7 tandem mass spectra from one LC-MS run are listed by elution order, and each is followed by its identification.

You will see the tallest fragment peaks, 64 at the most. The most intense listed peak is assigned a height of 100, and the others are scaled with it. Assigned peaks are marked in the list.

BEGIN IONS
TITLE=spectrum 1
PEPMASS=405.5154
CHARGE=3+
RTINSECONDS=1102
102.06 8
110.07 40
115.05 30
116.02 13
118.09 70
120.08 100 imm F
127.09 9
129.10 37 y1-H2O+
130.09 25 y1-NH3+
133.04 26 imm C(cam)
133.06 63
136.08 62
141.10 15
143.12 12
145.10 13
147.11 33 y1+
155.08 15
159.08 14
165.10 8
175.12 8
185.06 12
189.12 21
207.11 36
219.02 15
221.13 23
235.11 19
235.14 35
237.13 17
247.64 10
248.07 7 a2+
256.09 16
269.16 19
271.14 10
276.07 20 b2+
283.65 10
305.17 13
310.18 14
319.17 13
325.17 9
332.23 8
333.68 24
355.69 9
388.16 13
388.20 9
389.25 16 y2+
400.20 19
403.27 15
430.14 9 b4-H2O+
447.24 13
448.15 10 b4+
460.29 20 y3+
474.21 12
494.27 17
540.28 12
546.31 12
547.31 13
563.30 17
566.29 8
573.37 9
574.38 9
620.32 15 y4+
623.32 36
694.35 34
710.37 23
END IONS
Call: DC(+57.02)ATFC(+57.02)AK(+114.04)K [high]
Error: +2.0 ppm
Species: Homo sapiens
Precursor neutral mass: 1213.524 Da

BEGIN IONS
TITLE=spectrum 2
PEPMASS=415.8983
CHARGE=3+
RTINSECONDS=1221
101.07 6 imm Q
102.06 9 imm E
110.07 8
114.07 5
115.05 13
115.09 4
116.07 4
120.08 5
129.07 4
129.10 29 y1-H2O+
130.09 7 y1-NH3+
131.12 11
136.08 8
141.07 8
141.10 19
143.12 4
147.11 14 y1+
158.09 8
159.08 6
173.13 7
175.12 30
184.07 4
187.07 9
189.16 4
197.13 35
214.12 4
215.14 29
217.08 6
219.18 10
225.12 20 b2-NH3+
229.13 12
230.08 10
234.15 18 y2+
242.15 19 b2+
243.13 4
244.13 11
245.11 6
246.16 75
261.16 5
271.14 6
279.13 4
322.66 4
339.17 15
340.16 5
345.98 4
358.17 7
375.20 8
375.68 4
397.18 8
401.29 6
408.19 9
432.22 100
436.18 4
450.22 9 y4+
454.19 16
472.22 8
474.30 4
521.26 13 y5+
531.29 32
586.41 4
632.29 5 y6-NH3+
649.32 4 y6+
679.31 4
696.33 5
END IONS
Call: LQLK(+114.04)QASESK [fairly high]
Error: +0.5 ppm
Species: Homo sapiens
Precursor neutral mass: 1244.673 Da

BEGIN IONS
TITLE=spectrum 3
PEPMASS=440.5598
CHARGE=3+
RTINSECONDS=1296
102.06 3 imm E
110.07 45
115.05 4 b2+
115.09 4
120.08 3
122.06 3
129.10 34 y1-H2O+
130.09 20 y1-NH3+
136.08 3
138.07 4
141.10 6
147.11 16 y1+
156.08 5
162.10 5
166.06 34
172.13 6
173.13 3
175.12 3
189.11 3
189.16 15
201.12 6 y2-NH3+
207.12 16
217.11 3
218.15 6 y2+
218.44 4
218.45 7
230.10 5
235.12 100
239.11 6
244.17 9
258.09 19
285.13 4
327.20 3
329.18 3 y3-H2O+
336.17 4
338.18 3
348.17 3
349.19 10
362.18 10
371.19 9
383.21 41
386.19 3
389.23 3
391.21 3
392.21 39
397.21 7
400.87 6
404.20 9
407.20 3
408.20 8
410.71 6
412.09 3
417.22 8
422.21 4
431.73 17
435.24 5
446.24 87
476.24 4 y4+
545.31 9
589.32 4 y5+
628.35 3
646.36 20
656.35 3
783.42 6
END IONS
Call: GGNK(+114.04)M(+15.99)IIEEAK [fairly high]
Error: +1.9 ppm
Species: Homo sapiens
Precursor neutral mass: 1318.658 Da

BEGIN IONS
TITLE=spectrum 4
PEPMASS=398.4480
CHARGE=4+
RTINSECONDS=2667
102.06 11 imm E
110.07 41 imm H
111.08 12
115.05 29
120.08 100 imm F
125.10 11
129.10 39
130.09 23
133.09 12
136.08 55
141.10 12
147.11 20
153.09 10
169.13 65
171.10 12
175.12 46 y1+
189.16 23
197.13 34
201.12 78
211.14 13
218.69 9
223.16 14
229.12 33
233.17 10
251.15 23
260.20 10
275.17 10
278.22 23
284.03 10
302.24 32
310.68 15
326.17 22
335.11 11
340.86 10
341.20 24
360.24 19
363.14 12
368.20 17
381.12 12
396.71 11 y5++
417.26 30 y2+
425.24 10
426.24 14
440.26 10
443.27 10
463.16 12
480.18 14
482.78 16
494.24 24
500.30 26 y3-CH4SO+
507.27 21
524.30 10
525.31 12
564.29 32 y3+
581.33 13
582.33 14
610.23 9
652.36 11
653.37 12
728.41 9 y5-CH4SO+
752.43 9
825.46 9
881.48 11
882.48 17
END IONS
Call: NSHAEFLDIM(+15.99)K(+114.04)R [fairly high]
Error: +0.5 ppm
Species: Homo sapiens
Precursor neutral mass: 1589.763 Da

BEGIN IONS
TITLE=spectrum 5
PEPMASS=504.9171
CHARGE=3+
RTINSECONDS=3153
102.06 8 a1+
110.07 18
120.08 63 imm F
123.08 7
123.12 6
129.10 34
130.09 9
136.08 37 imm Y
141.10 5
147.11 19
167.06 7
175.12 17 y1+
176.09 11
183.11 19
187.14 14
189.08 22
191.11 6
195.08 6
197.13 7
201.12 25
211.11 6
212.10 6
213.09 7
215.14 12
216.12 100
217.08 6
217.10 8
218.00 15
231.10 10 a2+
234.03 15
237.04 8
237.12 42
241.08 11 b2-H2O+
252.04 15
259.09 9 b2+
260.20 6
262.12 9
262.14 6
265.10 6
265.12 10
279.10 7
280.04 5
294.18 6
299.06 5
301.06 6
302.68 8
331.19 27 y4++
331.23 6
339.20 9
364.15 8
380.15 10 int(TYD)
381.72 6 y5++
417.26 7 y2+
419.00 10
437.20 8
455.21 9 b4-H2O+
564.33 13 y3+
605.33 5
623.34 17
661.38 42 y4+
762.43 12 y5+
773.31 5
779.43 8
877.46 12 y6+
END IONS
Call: EEITYDTPFK(+114.04)R [high]
Error: +2.5 ppm
Species: Homo sapiens
Precursor neutral mass: 1511.729 Da

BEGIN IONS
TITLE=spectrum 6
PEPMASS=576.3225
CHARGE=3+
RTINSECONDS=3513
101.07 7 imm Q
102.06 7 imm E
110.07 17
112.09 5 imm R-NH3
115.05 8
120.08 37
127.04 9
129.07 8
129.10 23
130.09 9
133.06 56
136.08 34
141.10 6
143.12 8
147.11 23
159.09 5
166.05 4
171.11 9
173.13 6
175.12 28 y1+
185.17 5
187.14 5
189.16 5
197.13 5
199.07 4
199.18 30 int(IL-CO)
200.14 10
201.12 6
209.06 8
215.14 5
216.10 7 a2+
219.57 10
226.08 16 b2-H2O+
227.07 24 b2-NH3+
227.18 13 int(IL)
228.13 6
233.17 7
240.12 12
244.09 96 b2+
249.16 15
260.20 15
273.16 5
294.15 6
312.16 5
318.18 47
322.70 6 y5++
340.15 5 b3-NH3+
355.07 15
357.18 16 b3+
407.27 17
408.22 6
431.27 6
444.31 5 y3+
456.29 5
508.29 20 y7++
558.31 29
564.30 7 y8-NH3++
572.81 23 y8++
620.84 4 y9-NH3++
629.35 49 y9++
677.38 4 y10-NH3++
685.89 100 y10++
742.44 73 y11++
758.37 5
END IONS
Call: DQILLEK(+114.04)EAELRR [high]
Error: +4.8 ppm
Species: Homo sapiens
Precursor neutral mass: 1725.946 Da

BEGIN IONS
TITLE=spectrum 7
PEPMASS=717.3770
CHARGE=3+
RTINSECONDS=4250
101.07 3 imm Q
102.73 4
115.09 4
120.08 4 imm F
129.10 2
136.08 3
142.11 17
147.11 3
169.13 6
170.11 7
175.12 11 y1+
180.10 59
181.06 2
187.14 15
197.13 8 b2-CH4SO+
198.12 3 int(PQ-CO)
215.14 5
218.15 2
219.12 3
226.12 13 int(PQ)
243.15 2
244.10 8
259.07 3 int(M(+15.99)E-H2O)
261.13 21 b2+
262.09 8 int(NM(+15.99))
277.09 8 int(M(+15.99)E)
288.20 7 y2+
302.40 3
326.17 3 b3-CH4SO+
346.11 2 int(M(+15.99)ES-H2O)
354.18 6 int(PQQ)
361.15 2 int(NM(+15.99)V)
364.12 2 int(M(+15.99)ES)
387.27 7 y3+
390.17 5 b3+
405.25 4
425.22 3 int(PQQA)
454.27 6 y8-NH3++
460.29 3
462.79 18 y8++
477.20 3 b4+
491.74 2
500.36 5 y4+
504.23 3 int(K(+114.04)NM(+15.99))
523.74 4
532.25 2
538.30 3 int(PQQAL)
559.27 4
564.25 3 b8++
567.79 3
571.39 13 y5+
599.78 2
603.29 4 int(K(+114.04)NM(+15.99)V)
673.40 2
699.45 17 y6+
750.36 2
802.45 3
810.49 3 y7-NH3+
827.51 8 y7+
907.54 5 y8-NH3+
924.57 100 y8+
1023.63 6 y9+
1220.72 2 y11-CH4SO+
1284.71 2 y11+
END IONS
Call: IM(+15.99)ESFK(+114.04)NM(+15.99)VPQQALVIR [high]
Error: +3.2 ppm
Precursor neutral mass: 2149.109 Da

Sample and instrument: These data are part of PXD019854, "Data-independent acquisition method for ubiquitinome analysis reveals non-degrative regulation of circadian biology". Sample species: Homo sapiens. Experimental condition: strain: U2OS; material: cells; treatment: MG132 (proteasome inhibitor); dose: 10 µM; time: 4 h; medium: DMEM with 10% fetal bovine serum; extract: diGly (K-ε-GG) antibody enrichment; fraction: pool P1. Digested with trypsin. Spectra from Q Exactive, fragmentation method HCD.